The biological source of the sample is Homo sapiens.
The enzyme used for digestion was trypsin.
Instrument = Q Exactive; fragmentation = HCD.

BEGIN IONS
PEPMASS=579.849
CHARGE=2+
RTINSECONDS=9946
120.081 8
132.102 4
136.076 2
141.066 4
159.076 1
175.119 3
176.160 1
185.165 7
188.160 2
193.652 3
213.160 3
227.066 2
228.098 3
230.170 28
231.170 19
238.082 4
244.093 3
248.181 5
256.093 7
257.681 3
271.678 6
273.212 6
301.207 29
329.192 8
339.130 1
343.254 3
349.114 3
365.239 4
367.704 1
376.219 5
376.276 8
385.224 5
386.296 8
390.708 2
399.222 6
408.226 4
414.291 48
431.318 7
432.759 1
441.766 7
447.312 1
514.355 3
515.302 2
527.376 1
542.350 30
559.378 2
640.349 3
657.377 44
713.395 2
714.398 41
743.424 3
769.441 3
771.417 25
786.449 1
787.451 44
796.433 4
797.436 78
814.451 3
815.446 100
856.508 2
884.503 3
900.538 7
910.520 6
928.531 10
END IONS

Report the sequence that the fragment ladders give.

Precursor at m/z 579.849 and 2+, hence neutral mass 1157.683 Da.

b ladder as read from the N-terminus, with a proton (1.007) as the base:
b1 301.207: +300.200 = A with the terminal +229.16
b2 414.291: +113.084 = L/I
b3 542.350: +128.059 = Q
b4 657.377: +115.027 = D
b5 714.398: +57.021 = G
b6 815.446: +101.048 = T
b7 928.531: +113.085 = L/I
From the end of the b ladder to the whole peptide (MH+, less water): 212.15 = possibly L/I + V

These steps get as far as (+229.16)-ALQDGTL[212.15 Da], leaving the gaps open. Any L could be I.

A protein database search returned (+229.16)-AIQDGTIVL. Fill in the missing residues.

VL accounts for the 212.15 gap (calc. 212.152).
Peptide mass: 1157.686 Da (calculated).

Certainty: almost certain
Ion assignments:
y1	132.102
internal GT-H2O	141.066
internal GT	159.076
y2-H2O	213.160
intact tag	230.170
y2	231.170
internal QD	244.093
a1	273.212
b1	301.207
a2	386.296
b2	414.291
a3	514.355
b3	542.350
b4-NH3	640.349
b4	657.377
b5	714.398
a6	787.451
b6-H2O	797.436
b6	815.446
a7	900.538
b7-H2O	910.520
b7	928.531